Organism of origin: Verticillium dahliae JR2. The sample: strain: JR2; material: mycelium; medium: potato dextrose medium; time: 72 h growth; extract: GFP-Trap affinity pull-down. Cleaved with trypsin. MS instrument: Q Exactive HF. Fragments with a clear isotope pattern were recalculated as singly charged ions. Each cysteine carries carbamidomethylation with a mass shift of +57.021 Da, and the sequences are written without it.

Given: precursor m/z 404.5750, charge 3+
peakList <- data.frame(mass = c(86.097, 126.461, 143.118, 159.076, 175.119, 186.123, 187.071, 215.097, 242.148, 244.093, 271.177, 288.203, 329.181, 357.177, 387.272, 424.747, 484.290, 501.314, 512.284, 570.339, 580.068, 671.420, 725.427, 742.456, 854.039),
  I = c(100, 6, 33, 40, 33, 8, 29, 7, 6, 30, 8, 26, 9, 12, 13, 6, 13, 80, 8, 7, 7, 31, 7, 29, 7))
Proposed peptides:
#1 DAGIIAGLNVLR [0.50]
#2 DAGLIAGLNVLR [0.50]
Measured neutral mass: 1210.703 Da
Fragment annotation for the leading candidate: y1 (175.119) | y2 (288.203) | y3 (387.272) | y4 (501.314) | y6 (671.420) | y7 (742.456) | b2 (187.071) | b3 (244.093) | b4 (357.177) | y2-NH3 (271.177) | y4-NH3 (484.290) | y7-NH3 (725.427) | a2 (159.076) | a4 (329.181) | internal AGI (242.148) | immonium L/I (86.097)